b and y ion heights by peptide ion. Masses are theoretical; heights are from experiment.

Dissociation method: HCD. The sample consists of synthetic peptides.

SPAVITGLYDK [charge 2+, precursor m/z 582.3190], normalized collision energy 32
147.113,12 [y1]
185.092,49 [b2]
256.129,100 [b3]
262.140,16 [y2]
355.198,38 [b4]
405.224,1 [y7(2+)]
425.203,27 [y3]
468.282,7 [b5]
538.287,6 [y4]
538.803,24 [y10(2+)]
569.329,2 [b6]
595.309,27 [y5]
626.351,1 [b7]
696.356,62 [y6]
739.435,2 [b8]
809.440,91 [y7]
908.509,42 [y8]
979.546,43 [y9]
1076.599,2 [y10]

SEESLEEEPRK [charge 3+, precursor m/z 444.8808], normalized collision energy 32
147.113,9 [y1]
200.637,6 [y3(2+)]
217.082,77 [b2]
265.158,1 [y4(2+)]
303.214,3 [y2]
329.680,5 [y5(2+)]
346.124,8 [b3]
394.201,20 [y6(2+)]
400.267,100 [y3]
433.157,3 [b4]
450.743,26 [y7(2+)]
494.259,41 [y8(2+)]
529.309,37 [y4]
558.780,29 [y9(2+)]
623.302,6 [y10(2+)]
658.352,81 [y5]
675.283,1 [b6]
787.394,83 [y6]
900.479,19 [y7]
987.511,10 [y8]

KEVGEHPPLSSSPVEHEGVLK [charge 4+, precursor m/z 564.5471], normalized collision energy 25
147.113,8 [y1]
260.197,3 [y2]
340.672,5 [b6(2+)]
341.698,8 [y6(2+)]
357.213,1 [b3]
389.198,4 [b7(2+)]
406.219,4 [y7(2+)]
416.287,3 [y4]
449.230,3 [b13(3+)]
494.267,4 [b9(2+)]
504.280,11 [y9(2+)]
525.951,100 [y15(3+)]
543.277,4 [b5]
545.329,2 [y5]
570.953,4 [b16(3+)]
571.637,3 [y16(3+)]
613.967,4 [b17(3+)]
614.651,2 [y17(3+)]
624.815,18 [b12(2+)]
632.974,3 [b18(3+)]
633.658,8 [y18(3+)]
634.828,3 [y12(2+)]
665.997,11 [b19(3+)]
666.681,26 [y19(3+)]
680.336,36 [b6]
682.388,8 [y6]
691.370,4 [y13(2+)]
703.692,16 [b20(3+)]
709.695,30 [y20(3+)]
722.875,5 [b14(2+)]
739.896,12 [y14(2+)]
787.396,5 [b15(2+)]
788.422,10 [y15(2+)]
811.431,11 [y7]
998.492,2 [b19(2+)]

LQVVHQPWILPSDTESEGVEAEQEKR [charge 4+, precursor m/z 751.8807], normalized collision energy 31
175.119,13 [y1]
242.150,21 [b2]
303.214,9 [y2]
341.218,6 [b3]
353.206,3 [b6(2+)]
380.701,2 [y6(2+)]
401.732,4 [b7(2+)]
432.257,4 [y3]
445.222,3 [y7(2+)]
494.772,31 [b8(2+)]
523.267,5 [y9(2+)]
551.314,10 [b9(2+)]
560.315,6 [y4]
577.346,4 [b5]
597.606,39 [y16(3+)]
631.305,5 [y11(2+)]
635.301,6 [y17(3+)]
689.358,8 [y5]
695.826,3 [y12(2+)]
705.404,26 [b6]
760.395,14 [y6]
802.457,5 [b7]
803.863,8 [y14(2+)]
847.379,14 [y15(2+)]
889.437,17 [y7]
895.906,100 [y16(2+)]
952.448,15 [y17(2+)]
988.536,20 [b8]
1045.527,15 [y9]
1101.620,16 [b9]
1174.570,4 [y10]
1214.704,7 [b10]
1261.602,8 [y11]
1390.645,4 [y12]